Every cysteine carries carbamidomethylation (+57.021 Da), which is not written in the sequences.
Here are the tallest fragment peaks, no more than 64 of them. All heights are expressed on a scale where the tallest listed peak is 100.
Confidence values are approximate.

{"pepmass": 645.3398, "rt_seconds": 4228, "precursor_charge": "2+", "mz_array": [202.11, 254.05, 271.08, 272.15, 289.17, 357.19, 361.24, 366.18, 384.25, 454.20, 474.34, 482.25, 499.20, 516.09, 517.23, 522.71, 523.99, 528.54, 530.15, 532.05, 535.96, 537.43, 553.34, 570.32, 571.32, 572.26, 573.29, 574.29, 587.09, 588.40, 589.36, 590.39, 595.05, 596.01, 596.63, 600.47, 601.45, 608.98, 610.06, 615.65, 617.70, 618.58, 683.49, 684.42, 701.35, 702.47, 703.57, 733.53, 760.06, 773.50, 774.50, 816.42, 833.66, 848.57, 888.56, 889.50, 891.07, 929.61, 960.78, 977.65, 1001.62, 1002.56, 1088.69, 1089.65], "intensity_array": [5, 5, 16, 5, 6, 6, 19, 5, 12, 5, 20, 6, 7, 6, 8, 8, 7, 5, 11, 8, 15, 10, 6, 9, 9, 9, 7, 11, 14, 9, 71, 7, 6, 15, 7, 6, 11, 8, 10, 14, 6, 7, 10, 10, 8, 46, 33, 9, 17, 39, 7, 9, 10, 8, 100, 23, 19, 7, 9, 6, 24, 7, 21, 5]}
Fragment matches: y3 (361.24), y4 (474.34), y5 (589.36), y6 (702.47), y7 (773.50), y8 (888.56), y9 (1001.62), y10 (1088.69), b2 (202.11), b3 (289.17), b5 (517.23), b6 (588.40), b7 (701.35), b8 (816.42), b9 (929.61), y10-H2O(2+) (535.96), b3-H2O (271.08), b4-H2O (384.25), b5-H2O (499.20), b6-H2O (570.32), b6-NH3 or y5-H2O (571.32), y6-H2O or b7-NH3 (684.42), y5 isotope (590.39), y7 isotope (774.50), y8 isotope (889.50), y9 isotope (1002.56), y10 isotope (1089.65)
Candidates, best first: {"SNSIDALDLSVR": "near certain, 99%"}
Chemical formula: C53H92N16O21; Monoisotopic mass: 1288.6623 Da; Mass error: +2.1 ppm; Explained intensity: 60%; Bond coverage: 8 of 11; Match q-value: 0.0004; Organism: Mesomycoplasma hyopneumoniae; Cleavage: one end was not made by the enzyme; Residues the ladder does not order: S1-N2, S10-R12

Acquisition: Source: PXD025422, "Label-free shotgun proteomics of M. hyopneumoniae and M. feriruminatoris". Species in the dataset: Mesomycoplasma hyopneumoniae 232 and Mycoplasma feriruminatoris. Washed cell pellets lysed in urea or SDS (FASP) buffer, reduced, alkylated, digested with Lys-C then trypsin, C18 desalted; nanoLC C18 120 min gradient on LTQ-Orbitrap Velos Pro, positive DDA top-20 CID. Sample details: strain: 232; material: cells; medium: Hayflick medium without glucose with 0.5% sodium pyruvate; time: 48 h growth. Cleavage enzyme: trypsin. Mass spectrometer LTQ Orbitrap Velos, fragmentation CID. MS2 resolution: low (0.5 m/z tolerance).